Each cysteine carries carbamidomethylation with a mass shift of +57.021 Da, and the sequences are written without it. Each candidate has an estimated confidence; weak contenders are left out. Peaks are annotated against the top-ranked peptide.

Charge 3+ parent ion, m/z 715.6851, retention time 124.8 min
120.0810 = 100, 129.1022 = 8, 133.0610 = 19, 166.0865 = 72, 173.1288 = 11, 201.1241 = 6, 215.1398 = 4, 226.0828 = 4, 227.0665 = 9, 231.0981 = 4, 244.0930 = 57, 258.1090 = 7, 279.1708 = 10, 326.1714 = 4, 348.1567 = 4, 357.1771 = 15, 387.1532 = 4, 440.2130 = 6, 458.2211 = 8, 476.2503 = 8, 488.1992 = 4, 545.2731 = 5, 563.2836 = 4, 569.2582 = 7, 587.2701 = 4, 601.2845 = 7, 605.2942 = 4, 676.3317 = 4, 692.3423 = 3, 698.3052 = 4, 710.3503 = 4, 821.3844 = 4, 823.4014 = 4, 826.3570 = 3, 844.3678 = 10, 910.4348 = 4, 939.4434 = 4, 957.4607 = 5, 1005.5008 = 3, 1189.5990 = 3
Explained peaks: y1 +F 166.0865, y2 +L 279.1708, b2 +DQ 244.0930, b3 +L 357.1771, b4 +T 458.2211, b5 +E 587.2701, b7 +EQ 844.3678, b8 +I 957.4607, b2-18 226.0828, b2-17 227.0665, b4-18 440.2130, b5-18 569.2582, b6-18 698.3052, b7-18 826.3570, b8-18 939.4434, int(SL-28) 173.1288, int(SL) 201.1241, int(LT) 215.1398, int(TE) 231.0981, int(EQ) 258.1090, int(AEF) 348.1567, int(EEQ) 387.1532, int(AEFK) 476.2503, int(TEEQ) 488.1992, imm F 120.0810
Assignment: DQLTEEQIAEFKEAFSLF
Match confidence: probable, 90%
Modified residues: none
Precursor mass error: +1.0 ppm
Explained intensity: 82%
Backbone bonds with an ion: 8 of 17
Species: Trichoplusia ni
Precursor neutral mass: 2144.033 Da
Residues the ladder does not order: D1-Q2, E6-Q7, A9-S16

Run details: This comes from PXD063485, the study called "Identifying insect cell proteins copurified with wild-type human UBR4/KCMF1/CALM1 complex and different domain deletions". Origin (species): Trichoplusia ni. Conditions of this sample: strain: High Five cells; material: purified recombinant human UBR4/KCMF1/CALM1 complex with copurified insect proteins; extract: HisTrap affinity and size-exclusion purification. Protease for the digest: Asp-N. MS/MS on Orbitrap Exploris 480, fragmentation by HCD.